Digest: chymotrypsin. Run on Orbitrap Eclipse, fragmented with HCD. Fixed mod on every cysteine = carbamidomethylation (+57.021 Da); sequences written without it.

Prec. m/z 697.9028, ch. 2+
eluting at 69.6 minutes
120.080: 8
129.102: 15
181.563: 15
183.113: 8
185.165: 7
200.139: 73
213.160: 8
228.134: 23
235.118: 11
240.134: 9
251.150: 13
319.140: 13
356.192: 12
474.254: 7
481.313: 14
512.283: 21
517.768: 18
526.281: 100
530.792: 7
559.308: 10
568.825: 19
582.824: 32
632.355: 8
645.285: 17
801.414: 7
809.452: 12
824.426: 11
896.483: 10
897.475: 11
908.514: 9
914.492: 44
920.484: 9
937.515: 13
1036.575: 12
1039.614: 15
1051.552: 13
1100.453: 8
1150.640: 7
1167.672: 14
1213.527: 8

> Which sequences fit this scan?
#1 NIQKESTLHLVL (prob. 0.99)

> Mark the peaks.
a2+ = 200.14 | y2-H2O+ = 213.16 | b2+ = 228.13 | internal-LH = 251.15 | b3+ = 356.19 | y4+ = 481.31 | b9-NH3++ = 517.77 | b9++ = 526.28 | b10++ = 582.82 | b11++ = 632.36 | b7+ = 801.41 | b8-H2O+ = 896.48 | b8-NH3+ = 897.48 | b8+ = 914.49 | y9+ = 1039.61 | b9+ = 1051.55 | y10-NH3+ = 1150.64 | y10+ = 1167.67

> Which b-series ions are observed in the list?
b2, b3, b7, b8, b9, b10 and b11.

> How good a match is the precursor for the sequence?
The m/z calculates to 697.9037, so the error is -1.3 ppm.

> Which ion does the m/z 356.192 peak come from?
m/z 356.192, ion b3+, the first 3 residues (NIQ), charge 1+.